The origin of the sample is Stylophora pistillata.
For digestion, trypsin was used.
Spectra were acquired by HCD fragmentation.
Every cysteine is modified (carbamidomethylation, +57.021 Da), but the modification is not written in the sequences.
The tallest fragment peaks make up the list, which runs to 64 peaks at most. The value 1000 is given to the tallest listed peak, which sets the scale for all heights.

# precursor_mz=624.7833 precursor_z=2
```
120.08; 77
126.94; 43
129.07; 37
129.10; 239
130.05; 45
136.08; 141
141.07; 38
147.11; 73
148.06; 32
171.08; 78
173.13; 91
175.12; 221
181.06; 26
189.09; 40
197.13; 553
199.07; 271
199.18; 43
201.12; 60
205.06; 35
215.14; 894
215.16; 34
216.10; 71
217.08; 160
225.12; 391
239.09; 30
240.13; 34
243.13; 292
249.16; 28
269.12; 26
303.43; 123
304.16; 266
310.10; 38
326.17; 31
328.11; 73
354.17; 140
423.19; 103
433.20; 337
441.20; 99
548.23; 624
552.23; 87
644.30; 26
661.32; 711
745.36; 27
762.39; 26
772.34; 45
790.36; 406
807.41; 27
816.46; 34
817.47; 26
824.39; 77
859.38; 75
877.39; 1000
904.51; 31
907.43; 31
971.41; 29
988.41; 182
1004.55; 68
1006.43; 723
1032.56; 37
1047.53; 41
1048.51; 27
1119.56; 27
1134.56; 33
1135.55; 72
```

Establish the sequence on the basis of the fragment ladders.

With m/z 624.7833 and charge 2+, the precursor has a neutral mass of 1247.552 Da.

The y series goes from the C-terminus, and its starting value is water plus a proton (19.018):
y1 175.12: +156.10 = R
y2 304.16: +129.04 = E
y3 433.20: +129.04 = E
y4 548.23: +115.03 = D
y5 661.32: +113.09 = L/I
y6 790.36: +129.04 = E
y7 877.39: +87.03 = S
y8 1006.43: +129.04 = E
Beyond the last y ion, up to the whole peptide (MH+): 242.13 = perhaps E + L/I, or K + N (order unknown)

Together the steps give <gap 242.13>ESELDEER, with each open stretch written as its mass. Any L could be I.

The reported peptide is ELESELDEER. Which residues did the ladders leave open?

242.13: EL, 242.127 by calculation
Whole peptide: calculated 1247.552 Da, measured 1247.552.

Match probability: 99%
Explained peaks:
y1 +R	175.12
y2 +E	304.16
y3 +E	433.20
y4 +D	548.23
y5 +L	661.32
y6 +E	790.36
y7 +S	877.39
y8 +E	1006.43
b2 +EL	243.13
y6-H2O	772.34
y7-H2O	859.38
y8-H2O	988.41
b2-H2O	225.12
b3-H2O	354.17
b4-H2O	441.20
a2	215.14
internal ES-CO	189.09
internal ES-H2O	199.07
internal ES	217.08